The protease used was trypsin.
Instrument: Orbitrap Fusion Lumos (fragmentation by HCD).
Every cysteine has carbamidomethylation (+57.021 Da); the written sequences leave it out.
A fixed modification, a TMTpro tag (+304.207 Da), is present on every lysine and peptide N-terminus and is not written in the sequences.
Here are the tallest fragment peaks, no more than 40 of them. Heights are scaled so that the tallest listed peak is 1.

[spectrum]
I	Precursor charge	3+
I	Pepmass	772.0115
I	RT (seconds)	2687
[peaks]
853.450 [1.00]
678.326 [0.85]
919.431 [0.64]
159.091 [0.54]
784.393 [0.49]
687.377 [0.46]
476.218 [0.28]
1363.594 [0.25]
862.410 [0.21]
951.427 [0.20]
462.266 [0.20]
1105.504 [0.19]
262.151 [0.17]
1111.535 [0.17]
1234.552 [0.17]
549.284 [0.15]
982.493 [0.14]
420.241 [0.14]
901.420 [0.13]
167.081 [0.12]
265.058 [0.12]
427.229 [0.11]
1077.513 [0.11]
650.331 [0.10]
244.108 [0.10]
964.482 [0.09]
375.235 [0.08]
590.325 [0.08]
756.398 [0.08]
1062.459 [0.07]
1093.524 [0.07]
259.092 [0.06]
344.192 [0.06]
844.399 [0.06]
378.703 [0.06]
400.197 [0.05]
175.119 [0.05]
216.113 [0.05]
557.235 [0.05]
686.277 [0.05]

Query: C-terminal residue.
Arginine, symbol R.

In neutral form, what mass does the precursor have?
2313.013 Da = 3 × (m/z − 1.00728).

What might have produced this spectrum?
DEEPSGWEEPS(ph)PQSISR (confident)

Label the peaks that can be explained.
immonium W at 159.091, y1+ at 175.119, int. GW-CO at 216.113, int. GW at 244.108, int. EE at 259.092, y2+ at 262.151, int. PS(ph) at 265.058, y6++ at 344.192, y3+ at 375.235, y7-H3PO4++ at 378.703, b1+ at 420.241, y8-H3PO4++ at 427.229, y4+ at 462.266, y8++ at 476.218, b2+ at 549.284, int. PSGWE at 557.235, y5+ at 590.325, a3+ at 650.331, b3+ at 678.326, int. PSGWEE at 686.277, y6+ at 687.377, y7-H3PO4+ at 756.398, b5-H2O+ at 844.399, y8-H3PO4+ at 853.450, b5+ at 862.410, b6-H2O+ at 901.420, b6+ at 919.431, y8+ at 951.427, y9-H3PO4+ at 982.493, y9-H2O+ at 1062.459, a7+ at 1077.513, b7+ at 1105.504, y10-H3PO4+ at 1111.535, b8+ at 1234.552, b9+ at 1363.594

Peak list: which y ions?
y1, y2, y3, y4, y5, y6 and y8.

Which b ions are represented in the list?
b1, b2, b3, b5, b6, b7, b8 and b9.

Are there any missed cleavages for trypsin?
It has none.

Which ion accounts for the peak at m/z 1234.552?
The signal at m/z 1234.552 is annotated b8+: the first 8 residues (DEEPSGWE), charge 1+.